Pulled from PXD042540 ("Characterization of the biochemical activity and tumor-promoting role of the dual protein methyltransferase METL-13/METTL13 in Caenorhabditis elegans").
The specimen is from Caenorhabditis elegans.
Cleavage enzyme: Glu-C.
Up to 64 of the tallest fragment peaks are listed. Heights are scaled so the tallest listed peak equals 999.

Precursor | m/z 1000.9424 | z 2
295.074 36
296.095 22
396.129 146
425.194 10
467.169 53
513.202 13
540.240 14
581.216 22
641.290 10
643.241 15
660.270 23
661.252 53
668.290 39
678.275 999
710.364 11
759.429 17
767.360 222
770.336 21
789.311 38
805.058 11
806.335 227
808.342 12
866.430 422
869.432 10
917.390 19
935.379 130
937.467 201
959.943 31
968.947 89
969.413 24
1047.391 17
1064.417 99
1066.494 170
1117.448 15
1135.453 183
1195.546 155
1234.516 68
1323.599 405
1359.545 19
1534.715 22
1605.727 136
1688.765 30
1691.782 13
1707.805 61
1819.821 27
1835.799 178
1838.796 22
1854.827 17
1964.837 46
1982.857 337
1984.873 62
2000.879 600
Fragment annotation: {"y5": 581.216, "y6 +P": 678.275, "y7 +Q": 806.335, "y8 +E": 935.379, "y9 +E": 1064.417, "y10 +A": 1135.453, "y11 +V": 1234.516, "b5": 540.240, "b6 +Q": 668.290, "b7 +V": 767.360, "b8 +V": 866.430, "b9 +A": 937.467, "b10 +E": 1066.494, "b11 +E": 1195.546, "b12 +Q": 1323.599, "b14 +PN": 1534.715, "b15 +A": 1605.727, "y6-H2O": 660.270, "y6-NH3": 661.252, "y7-NH3": 789.311, "y9-NH3": 1047.391, "y10-H2O": 1117.448, "b16-H2O": 1688.765, "b17-H2O": 1835.799, "parent-CH4SO(2+)": 968.947, "parent": 2000.879}
Suggested sequence: PPTEDQVVAEEQPNATM[Oxidation]E
Conf.: 0.99
Also possible: none found
Modified residues: oxidation on M17
Formula: C82H129N21O35S
Monoisotopic mass: 1999.8681 Da
Share of listed intensity explained: 81%
Bond coverage: 11 of 17
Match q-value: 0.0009
Source protein: Isoform b of Protein unc-87 (unc-87, P37806-2)
Protein positions: 2-19
Organism: Caenorhabditis elegans
Neutral mass: 1999.870 Da
Order taken from the database: P1-D5, T16-E18